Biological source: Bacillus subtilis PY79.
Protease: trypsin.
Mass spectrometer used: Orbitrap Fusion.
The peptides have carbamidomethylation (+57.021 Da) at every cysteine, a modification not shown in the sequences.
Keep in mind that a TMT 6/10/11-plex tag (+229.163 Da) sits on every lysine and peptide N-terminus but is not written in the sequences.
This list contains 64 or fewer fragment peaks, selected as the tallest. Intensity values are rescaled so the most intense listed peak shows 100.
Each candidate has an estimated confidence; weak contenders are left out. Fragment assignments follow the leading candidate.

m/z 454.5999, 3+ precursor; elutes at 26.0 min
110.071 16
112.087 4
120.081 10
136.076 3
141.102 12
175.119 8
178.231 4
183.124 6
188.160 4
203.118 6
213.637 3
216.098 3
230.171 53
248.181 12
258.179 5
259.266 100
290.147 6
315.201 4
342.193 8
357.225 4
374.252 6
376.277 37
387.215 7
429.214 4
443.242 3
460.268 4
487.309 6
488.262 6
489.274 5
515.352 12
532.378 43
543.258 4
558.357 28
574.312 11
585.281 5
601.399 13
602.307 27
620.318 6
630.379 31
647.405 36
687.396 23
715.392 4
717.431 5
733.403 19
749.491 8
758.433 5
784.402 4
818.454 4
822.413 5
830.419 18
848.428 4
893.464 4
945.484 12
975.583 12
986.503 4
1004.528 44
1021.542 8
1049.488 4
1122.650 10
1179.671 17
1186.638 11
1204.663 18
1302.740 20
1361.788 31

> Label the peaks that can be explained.
ion	m/z
y(1)	376.277
y(2)	532.378
y(3)	647.405
b(2)	488.262
b(3)	602.307
b(4)	715.392
b(5)	830.419
b(6)	986.503
y(2)-17	515.352
y(2)-17(2+)	258.179
y(3)-17	630.379
y(3)-18(2+)	315.201
b(3)-17	585.281
a(2)	460.268
a(3)	574.312
a(4)	687.396
p	1361.788
imm(R-17)	112.087
cleaved tag	230.171

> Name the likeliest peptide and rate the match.
EENLDRK
ID confidence: 0.99
Close rivals: none found

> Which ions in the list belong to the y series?
y1, y2 and y3.

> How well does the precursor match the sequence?
Compared with the calculated m/z (454.5978), the error amounts to +4.6 ppm.